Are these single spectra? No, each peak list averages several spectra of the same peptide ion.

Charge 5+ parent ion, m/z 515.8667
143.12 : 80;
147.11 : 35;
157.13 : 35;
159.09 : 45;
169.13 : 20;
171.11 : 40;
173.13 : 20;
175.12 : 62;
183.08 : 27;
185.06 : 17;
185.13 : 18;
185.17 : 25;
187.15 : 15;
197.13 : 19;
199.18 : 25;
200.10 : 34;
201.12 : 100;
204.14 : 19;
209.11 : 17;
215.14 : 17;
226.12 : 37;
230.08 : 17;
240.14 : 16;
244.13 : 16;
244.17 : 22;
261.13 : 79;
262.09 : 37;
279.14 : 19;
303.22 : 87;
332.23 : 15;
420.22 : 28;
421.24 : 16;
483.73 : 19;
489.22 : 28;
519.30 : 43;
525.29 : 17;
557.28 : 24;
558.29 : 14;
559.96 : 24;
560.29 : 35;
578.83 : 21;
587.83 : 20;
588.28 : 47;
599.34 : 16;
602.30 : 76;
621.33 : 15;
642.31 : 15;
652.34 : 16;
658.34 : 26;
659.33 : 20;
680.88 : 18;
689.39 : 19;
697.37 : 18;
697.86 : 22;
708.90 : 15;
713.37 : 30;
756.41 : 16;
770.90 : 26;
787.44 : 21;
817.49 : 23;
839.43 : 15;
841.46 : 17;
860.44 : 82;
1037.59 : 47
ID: NM[Oxidation]INVALN[Deamidated]N[Deamidated]GTLQHPVKGVHTGSR (very strong, 98%)
Formula: C108H179N35O36S | Source protein: Small ribosomal subunit protein uS5 (rpsE, P0A7W1) | Organism: Escherichia coli | Order not fixed by the main ion series: N1-M2, I3-N4, L7-N9, G10-Q13, P15-V16, G18-V19, T21-S23
Explained peaks:
y1: 175.12
b2: 262.09
y5^2: 279.14
y4: 420.22
y8^2: 421.24
b4: 489.22
y10^2: 519.30
y15^3: 525.29
y5: 557.28
y5 iso1: 558.29
a5: 560.29
y11-18^2: 578.83
y11^2: 587.83
b5: 588.28
b6-17: 642.31
b6: 659.33
y7: 713.37
y15^2: 787.44
y8: 841.46
y10: 1037.59

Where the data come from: Material from Escherichia coli was analysed. MS2 fragmentation method: HCD.